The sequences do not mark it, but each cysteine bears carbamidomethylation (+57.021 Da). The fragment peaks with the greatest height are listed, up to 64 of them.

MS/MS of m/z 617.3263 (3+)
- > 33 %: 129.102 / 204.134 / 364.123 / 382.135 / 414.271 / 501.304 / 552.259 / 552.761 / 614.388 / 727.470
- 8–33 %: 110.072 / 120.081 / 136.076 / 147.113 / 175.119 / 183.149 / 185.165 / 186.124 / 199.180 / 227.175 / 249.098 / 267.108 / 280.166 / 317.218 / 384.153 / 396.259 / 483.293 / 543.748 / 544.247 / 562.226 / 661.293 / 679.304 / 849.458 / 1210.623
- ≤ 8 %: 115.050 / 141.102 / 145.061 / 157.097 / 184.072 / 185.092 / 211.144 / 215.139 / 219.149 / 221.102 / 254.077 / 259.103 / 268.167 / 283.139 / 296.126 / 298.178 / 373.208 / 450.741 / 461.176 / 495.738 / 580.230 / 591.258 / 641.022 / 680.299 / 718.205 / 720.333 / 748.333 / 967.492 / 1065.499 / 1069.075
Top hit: EHDPTVSGGGSVIISPLGK
Match confidence: 0.99
Elemental formula: C80H132N22O28
Order not shown by the fragments: E1-H2, P4-T5, S7-V12
Ion assignments:
ion	m/z
immonium H	110.07
int GG	115.05
y1-H2O	129.10
int SG	145.06
y1	147.11
int SP-CO	157.10
int PL-CO	183.15
int SP	185.09
y2-H2O	186.12
int II-CO	199.18
y2	204.13
int PL	211.14
int II	227.18
b2-H2O	249.10
int SGGG	259.10
b2	267.11
int PLG	268.17
int PTV-H2O	280.17
int PTV	298.18
y3	317.22
b3-H2O	364.12
b3	382.14
y4-H2O	396.26
y4	414.27
b4-H2O	461.18
y5-H2O	483.29
y5	501.30
b5-H2O	562.23
b5	580.23
y6	614.39
b6-H2O	661.29
b6	679.30
y7	727.47

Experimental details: Origin (species): Arabidopsis thaliana. Experimental condition: material: seedlings, 3 days old; strain: Col-0; genotype: pACTIN2::FLAG-eL18y transgenic; extract: anti-FLAG immunoprecipitate; method: in-gel digest, nanoLC-MS/MS Q Exactive. Enzyme: trypsin. Fragmentation = HCD.